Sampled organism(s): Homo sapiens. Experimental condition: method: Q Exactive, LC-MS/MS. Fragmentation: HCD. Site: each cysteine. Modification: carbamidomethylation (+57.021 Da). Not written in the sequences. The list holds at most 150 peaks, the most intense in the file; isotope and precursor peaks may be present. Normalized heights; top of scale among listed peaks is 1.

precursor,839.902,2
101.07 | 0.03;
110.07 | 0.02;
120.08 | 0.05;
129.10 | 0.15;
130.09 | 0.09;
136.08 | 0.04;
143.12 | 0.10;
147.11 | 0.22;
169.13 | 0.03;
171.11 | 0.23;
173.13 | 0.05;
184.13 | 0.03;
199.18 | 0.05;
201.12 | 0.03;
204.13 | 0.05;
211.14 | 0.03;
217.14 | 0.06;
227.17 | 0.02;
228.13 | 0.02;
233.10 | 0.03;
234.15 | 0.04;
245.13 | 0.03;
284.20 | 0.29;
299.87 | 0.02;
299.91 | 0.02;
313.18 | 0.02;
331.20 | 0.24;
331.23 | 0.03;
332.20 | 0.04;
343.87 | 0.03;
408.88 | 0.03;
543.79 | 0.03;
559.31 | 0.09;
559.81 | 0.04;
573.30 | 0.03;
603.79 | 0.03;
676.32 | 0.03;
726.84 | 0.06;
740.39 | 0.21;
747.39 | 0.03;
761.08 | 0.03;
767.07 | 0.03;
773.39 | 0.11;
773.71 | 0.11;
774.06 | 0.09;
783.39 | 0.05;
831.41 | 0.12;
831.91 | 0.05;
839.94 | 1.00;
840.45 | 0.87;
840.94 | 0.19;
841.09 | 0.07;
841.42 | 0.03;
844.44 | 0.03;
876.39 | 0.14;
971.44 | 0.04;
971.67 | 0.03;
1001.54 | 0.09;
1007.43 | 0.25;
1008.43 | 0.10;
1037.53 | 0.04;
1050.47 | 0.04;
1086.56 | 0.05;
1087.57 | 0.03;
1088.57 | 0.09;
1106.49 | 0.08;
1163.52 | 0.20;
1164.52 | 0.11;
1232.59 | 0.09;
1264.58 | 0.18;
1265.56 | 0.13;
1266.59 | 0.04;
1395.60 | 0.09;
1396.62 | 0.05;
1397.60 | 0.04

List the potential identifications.
AVIMTGVMTDEAEPSK
Confidence: near certain, 99%

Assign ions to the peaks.
129.10 y1-H2O; 130.09 y1-NH3; 143.12 a2; 147.11 y1; 171.11 b2; 217.14 IM-CO internal; 233.10 MT internal; 234.15 y2; 245.13 IM internal; 284.20 b3; 313.18 y3-H2O; 331.20 y3; 332.20 y3 M+1; 573.30 b6; 876.39 y8; 1007.43 y9; 1008.43 y9 M+1; 1106.49 y10; 1163.52 y11; 1164.52 y11 M+1; 1264.58 y12; 1395.60 y13

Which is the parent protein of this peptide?
Delta(24)-sterol reductase (DHCR24, Q15392), residues 277 to 292.